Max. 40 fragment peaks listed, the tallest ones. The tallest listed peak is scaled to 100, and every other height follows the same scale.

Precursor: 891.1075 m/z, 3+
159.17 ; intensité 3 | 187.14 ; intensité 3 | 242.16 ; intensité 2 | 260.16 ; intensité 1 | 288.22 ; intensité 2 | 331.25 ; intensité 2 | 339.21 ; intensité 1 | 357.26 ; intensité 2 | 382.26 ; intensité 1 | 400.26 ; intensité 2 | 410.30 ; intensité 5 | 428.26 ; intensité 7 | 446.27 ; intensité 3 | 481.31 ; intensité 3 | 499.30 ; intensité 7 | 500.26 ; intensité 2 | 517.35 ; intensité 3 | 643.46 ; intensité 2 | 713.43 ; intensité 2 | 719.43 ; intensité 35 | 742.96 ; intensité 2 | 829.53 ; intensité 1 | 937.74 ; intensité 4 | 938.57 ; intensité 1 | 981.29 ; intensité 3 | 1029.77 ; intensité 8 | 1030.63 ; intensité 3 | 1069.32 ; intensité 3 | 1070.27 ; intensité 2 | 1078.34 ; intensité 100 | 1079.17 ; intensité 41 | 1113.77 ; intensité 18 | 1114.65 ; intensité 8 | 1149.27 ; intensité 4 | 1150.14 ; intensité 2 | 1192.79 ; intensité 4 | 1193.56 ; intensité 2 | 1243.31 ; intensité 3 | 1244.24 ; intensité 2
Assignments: 937.74: y17²⁺ | 981.29: y18²⁺ | 1029.77: y19²⁺ | 1078.34: y20²⁺ | 719.43: y20³⁺ | 1113.77: y21²⁺ | 1149.27: y22²⁺ | 1243.31: y24²⁺ | 187.14: b2 | 446.27: b5 | 517.35: b6 | 428.26: b5-H2O | 499.30: b6-H2O | 159.17: a2 | 500.26: b6-H2O isotope
Top hit: SVTSAAPPSPATTHQHSLEEPSNGIR - 90%
Mods: none | Calculated monoisotopic mass: 2670.2998 Da | Share of listed intensity explained: 68% | Backbone bonds with an ion: 7 of 25 | From protein: A-kinase anchor protein 5 (Akap5, D3YVF0) | Measured neutral mass: 2670.301 Da | Residues whose order the peaks leave open: S1-V2, T3-S4, P10-R26

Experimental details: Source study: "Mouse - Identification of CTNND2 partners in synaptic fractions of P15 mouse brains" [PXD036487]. The sample analysed here came from Mus musculus. The proteins underwent trypsin digestion. Acquired on Orbitrap Fusion with HCD. MS2 resolution: low (0.5 m/z tolerance).